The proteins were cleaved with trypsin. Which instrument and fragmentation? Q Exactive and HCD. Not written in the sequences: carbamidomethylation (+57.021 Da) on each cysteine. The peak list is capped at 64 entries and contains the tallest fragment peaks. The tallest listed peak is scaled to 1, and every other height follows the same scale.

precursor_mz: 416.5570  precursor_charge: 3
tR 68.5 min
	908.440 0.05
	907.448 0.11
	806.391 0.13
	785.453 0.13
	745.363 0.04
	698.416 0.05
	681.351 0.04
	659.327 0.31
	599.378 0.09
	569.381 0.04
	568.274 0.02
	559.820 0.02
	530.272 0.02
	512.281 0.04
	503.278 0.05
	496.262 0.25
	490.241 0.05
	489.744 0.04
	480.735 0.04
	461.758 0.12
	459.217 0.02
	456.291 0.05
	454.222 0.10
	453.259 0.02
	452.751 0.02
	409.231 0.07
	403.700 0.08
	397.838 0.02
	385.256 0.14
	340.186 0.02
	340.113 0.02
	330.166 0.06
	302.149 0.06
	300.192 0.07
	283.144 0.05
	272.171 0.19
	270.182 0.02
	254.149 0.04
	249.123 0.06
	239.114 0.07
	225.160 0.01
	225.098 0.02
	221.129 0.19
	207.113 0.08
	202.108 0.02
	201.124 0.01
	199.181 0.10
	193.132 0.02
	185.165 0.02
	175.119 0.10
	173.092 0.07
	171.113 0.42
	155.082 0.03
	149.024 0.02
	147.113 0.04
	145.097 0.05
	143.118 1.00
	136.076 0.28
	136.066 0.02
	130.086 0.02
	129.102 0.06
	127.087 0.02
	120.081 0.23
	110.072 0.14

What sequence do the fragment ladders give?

Precursor record: m/z 416.5570 | charge 3+ | neutral mass 1246.649 Da.

y series read C-terminus first; origin at water plus a proton (19.018):
y1 175.119: +156.101 = R
y2 272.171: +97.052 = P
y3 409.231: +137.060 = H
y4 496.262: +87.031 = S
y5 659.327: +163.065 = Y
y6 806.391: +147.064 = F
y7 907.448: +101.057 = T
Subtracting the last y ion from MH+: 340.21 = a stretch of undetermined residues

b ladder as read from the N-terminus, with a proton (1.007) as the base:
b2 171.113: +170.106 = maybe A + V, or G + L/I; order not shown
b3 270.182: +99.069 = V

b 270.182 plus y 907.448 differs from the neutral mass plus two protons by 71.03 = A

What the steps support is (170.106 Da)VATFYSHPR; they leave the rest open.

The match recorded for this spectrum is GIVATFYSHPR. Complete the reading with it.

- GI: calculated 170.106, observed 170.106
Total: 1246.646 Da calculated, 1246.649 Da from the precursor.

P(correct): 0.99
Annotated peaks: 143.118 [a2]; 171.113 [b2]; 659.327 [y5]; 136.076 [imm. Y]; 496.262 [y4]; 120.081 [imm. F]; 221.129 [int. TF-CO]; 272.171 [y2]; 110.072 [imm. H]; 806.391 [y6]; 907.448 [y7]; 454.222 [y7^2+]; 175.119 [y1]; 403.700 [y6^2+]; 409.231 [y3]; 173.092 [int. AT]; 330.166 [y5^2+]; 249.123 [int. TF]; 145.097 [int. AT-CO]; 480.735 [y8-H2O^2+]; 489.744 [y8^2+]; 155.082 [int. AT-H2O]; 270.182 [b3]; 530.272 [y9-H2O^2+]; 225.098 [int. SH]